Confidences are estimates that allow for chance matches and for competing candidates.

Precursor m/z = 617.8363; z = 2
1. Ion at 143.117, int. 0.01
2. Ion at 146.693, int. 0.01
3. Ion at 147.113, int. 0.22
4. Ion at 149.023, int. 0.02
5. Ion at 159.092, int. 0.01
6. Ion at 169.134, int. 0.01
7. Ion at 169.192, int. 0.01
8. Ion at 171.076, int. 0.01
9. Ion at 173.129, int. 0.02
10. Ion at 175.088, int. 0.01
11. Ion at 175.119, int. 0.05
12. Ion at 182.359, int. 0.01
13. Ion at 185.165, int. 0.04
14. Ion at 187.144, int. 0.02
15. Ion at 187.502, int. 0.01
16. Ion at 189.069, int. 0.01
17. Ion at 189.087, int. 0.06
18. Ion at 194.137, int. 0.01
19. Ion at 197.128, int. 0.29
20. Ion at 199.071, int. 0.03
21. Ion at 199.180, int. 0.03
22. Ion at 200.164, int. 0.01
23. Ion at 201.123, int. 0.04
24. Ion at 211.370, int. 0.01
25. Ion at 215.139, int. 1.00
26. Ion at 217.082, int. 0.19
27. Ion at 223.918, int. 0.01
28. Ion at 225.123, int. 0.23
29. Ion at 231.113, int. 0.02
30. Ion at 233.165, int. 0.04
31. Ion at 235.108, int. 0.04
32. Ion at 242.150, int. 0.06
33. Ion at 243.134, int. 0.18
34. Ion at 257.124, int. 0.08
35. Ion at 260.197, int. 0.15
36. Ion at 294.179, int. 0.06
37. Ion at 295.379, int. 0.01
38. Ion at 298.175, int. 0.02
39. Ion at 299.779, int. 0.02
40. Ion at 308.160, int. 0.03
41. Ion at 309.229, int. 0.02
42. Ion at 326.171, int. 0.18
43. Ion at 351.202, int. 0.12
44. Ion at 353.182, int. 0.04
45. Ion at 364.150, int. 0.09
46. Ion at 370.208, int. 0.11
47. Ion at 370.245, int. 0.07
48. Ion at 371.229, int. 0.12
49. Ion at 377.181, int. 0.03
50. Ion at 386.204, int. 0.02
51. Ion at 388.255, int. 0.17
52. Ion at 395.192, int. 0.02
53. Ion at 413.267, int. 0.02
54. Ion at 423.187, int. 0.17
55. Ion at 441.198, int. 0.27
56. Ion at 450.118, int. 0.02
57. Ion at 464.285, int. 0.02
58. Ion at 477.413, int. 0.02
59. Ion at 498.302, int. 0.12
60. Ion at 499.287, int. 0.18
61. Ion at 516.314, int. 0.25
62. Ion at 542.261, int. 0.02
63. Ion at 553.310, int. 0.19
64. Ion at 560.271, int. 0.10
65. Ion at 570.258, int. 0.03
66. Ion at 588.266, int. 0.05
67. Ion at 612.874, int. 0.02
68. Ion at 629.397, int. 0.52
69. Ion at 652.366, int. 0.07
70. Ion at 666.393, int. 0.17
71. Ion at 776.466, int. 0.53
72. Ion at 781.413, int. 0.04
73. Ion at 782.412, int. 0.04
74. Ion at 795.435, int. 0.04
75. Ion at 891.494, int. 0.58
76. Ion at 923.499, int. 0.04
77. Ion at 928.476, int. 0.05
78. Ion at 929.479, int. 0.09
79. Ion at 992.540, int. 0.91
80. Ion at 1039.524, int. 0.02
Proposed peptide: ELTDFLQQLK - almost certain, 99%
PTMs: none; Calculated monoisotopic mass: 1233.6605 Da; Protein's organism: Mus musculus; Order not fixed by the main ion series: E1-L2
Peak labels: y1 = 147.11, y2 = 260.20, y3 = 388.26, y4 = 516.31, y5 = 629.40, y6 = 776.47, y7 = 891.49, y8 = 992.54, b2 = 243.13, y3-H2O = 370.25, y3-NH3 = 371.23, y4-H2O = 498.30, y4-NH3 = 499.29, b2-H2O = 225.12, b3-H2O = 326.17, b4-H2O = 441.20, b5-H2O = 588.27, a2 = 215.14, TD-CO internal = 189.09, TD-H2O internal = 199.07, TD internal = 217.08, LQ internal = 242.15, QQ internal = 257.12, TDF internal = 364.15, LQQ internal = 370.21

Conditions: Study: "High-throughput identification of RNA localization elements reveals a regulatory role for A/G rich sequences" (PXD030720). The sample originates from Mus musculus. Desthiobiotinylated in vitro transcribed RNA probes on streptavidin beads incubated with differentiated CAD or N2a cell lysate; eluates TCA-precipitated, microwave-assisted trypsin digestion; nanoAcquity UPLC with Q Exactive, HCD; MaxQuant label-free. The sample: material: RNA pull-down eluate from differentiated neuronal cell lysate; extract: desthiobiotinylated RNA affinity purification. Enzyme used for proteolysis: trypsin. Instrument of acquisition: Q Exactive HF. Processing: isotope clusters collapsed and converted to charge 1; other peaks left as measured.